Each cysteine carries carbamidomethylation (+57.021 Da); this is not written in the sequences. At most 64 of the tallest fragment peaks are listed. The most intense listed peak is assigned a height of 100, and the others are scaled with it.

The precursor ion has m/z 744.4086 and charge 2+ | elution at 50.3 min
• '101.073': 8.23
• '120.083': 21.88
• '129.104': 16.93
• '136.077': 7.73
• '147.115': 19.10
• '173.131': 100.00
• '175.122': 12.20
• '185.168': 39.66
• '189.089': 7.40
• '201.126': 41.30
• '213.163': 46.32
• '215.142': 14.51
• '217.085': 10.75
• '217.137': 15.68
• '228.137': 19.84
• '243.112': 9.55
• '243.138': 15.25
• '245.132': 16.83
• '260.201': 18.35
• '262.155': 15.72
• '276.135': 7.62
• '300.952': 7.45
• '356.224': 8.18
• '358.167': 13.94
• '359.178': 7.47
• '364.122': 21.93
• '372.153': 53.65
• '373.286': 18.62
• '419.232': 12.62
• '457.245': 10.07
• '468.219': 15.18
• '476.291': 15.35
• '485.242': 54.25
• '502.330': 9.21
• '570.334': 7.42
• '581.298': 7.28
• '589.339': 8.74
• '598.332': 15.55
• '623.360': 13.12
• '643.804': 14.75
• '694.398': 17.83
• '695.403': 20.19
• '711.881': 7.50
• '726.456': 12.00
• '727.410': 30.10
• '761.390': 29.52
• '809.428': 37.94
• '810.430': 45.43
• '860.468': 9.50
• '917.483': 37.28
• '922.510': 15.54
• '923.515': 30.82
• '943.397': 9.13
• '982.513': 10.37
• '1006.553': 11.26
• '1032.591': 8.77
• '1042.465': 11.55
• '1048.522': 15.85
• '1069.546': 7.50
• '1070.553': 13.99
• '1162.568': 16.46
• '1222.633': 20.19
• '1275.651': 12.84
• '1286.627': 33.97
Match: IVINMGVGDAVSNAK [99%]
Modifications: none | Mass error: +14.3 ppm | Matched intensity: 24% | Bonds covered: 8 of 14 | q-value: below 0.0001 | Precursor neutral mass: 1486.803 Da
Explained peaks:
• '101.073': 8.23 unassigned
• '120.083': 21.88 unassigned
• '129.104': 16.93 y1-H2O+
• '136.077': 7.73 unassigned
• '147.115': 19.10 y1+
• '173.131': 100.00 unassigned
• '175.122': 12.20 unassigned
• '185.168': 39.66 a2+
• '189.089': 7.40 unassigned
• '201.126': 41.30 y2-NH3+
• '213.163': 46.32 b2+
• '215.142': 14.51 unassigned
• '217.085': 10.75 unassigned
• '217.137': 15.68 unassigned
• '228.137': 19.84 unassigned
• '243.112': 9.55 unassigned
• '243.138': 15.25 unassigned
• '245.132': 16.83 unassigned
• '260.201': 18.35 unassigned
• '262.155': 15.72 unassigned
• '276.135': 7.62 unassigned
• '300.952': 7.45 unassigned
• '356.224': 8.18 unassigned
• '358.167': 13.94 unassigned
• '359.178': 7.47 internal INM
• '364.122': 21.93 unassigned
• '372.153': 53.65 unassigned
• '373.286': 18.62 unassigned
• '419.232': 12.62 y4+
• '457.245': 10.07 unassigned
• '468.219': 15.18 unassigned
• '476.291': 15.35 unassigned
• '485.242': 54.25 unassigned
• '502.330': 9.21 unassigned
• '570.334': 7.42 unassigned
• '581.298': 7.28 unassigned
• '589.339': 8.74 y6+
• '598.332': 15.55 unassigned
• '623.360': 13.12 unassigned
• '643.804': 14.75 unassigned
• '694.398': 17.83 unassigned
• '695.403': 20.19 unassigned
• '711.881': 7.50 unassigned
• '726.456': 12.00 unassigned
• '727.410': 30.10 unassigned
• '761.390': 29.52 y8+
• '809.428': 37.94 unassigned
• '810.430': 45.43 unassigned
• '860.468': 9.50 unassigned
• '917.483': 37.28 y10+
• '922.510': 15.54 unassigned
• '923.515': 30.82 unassigned
• '943.397': 9.13 unassigned
• '982.513': 10.37 unassigned
• '1006.553': 11.26 unassigned
• '1032.591': 8.77 unassigned
• '1042.465': 11.55 unassigned
• '1048.522': 15.85 y11+
• '1069.546': 7.50 unassigned
• '1070.553': 13.99 unassigned
• '1162.568': 16.46 y12+
• '1222.633': 20.19 unassigned
• '1275.651': 12.84 y13+
• '1286.627': 33.97 unassigned
Likely also present: TVSEM[Oxidation]IDAFTISR/2 at m/z 743.38, with y1+ 175.12, y2+ 262.16, y4+ 476.29, y5+ 623.36, y6+ 694.40, y7+ 809.43, y8+ 922.51, y9+ 1069.55

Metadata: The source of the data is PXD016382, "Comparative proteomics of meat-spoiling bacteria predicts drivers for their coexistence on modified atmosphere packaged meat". Recorded for this sample: material: bacterial cells; medium: meat simulation medium; time: exponential growth phase. The peptides come from proteins digested with trypsin. The mass spectrometer used was Q Exactive HF-X, with HCD as the fragmentation method.